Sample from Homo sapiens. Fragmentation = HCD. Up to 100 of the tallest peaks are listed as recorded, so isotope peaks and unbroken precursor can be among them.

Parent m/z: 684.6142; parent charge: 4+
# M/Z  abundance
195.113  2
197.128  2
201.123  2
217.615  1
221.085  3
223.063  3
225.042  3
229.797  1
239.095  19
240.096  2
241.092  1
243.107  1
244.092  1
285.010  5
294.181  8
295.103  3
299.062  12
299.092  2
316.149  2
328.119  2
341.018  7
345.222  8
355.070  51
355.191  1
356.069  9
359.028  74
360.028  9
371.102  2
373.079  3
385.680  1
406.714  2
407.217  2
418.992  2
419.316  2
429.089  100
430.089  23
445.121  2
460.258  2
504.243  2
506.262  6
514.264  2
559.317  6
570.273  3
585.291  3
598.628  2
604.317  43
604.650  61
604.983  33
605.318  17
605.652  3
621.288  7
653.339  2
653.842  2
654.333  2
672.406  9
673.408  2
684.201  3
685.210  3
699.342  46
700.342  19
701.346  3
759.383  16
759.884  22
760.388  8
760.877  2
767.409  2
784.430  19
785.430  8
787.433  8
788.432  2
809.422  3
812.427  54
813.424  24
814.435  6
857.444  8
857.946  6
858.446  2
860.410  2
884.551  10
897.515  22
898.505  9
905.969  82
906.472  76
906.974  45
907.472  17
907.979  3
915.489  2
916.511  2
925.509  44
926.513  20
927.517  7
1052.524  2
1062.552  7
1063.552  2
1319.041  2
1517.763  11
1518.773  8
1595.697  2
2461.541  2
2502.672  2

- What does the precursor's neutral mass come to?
  Take the m/z, subtract 1.00728, multiply what remains by 4, and you get 2734.428 Da.

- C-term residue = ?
  Arginine (R).

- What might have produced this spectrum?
  RIEDANLIPPVPDDKFQDLVDAVR
Reliability: 0.99

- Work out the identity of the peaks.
  y3	345.222
y4	460.258
y5	559.317
y6	672.406
y7	787.433
y8	915.489
y9	1062.552
y11 2+	653.339
y13	1517.763
y13 2+	759.383
y15 2+	857.444
y16 2+	905.969
y16 3+	604.317
b4	514.264
b5	585.291
b6	699.342
b7	812.427
b7 2+	406.714
b8	925.509
a7	784.430
a8	897.515
int(PP)	195.113
int(PV)	197.128
int(QD)	244.092
int(PPV)	294.181
int(FQDL)	504.243
int(PPVPD)	506.262
int(PPVPDD)	621.288
y16 3+ iso1	604.650
y16 3+ iso2	604.983
y16 3+ iso3	605.318
y11 2+ iso1	653.842
y6 iso1	673.408
b6 iso1	700.342
b6 iso2	701.346
y13 2+ iso1	759.884
y13 2+ iso2	760.388
a7 iso1	785.430
y7 iso1	788.432
b7 iso1	813.424
b7 iso2	814.435
y15 2+ iso1	857.946
y15 2+ iso2	858.446
y16 2+ iso1	906.472
y16 2+ iso2	906.974
y16 2+ iso3	907.472
b8 iso1	926.513
b8 iso2	927.517
y9 iso1	1063.552
y13 iso1	1518.773

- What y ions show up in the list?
  y3, y4, y5, y6, y7, y8, y9, y11, y13, y15 and y16.

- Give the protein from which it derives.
  Thrombospondin-1 (THBS1, P07996), residues 60 to 83.

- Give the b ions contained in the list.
  b4, b5, b6, b7 and b8.